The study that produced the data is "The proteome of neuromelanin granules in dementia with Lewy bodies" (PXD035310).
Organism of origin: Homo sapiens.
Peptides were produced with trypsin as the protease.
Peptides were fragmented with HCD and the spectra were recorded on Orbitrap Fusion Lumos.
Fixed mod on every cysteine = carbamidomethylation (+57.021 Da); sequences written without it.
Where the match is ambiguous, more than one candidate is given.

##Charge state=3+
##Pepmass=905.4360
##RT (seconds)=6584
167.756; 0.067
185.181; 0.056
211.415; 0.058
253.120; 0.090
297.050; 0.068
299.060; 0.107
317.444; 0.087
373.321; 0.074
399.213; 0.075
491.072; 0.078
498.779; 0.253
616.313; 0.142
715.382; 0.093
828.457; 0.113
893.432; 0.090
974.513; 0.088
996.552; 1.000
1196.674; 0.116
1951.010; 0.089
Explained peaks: y5 (616.313), y6 +V (715.382), y7 +L (828.457), y9 +PA (996.552), y9(2+) (498.779), y11 +SL (1196.674)
Top hit: DACFTSLM(+15.99)NTLM(+15.99)TSLPALVQQQGR
Match confidence: toss-up
Other candidates: none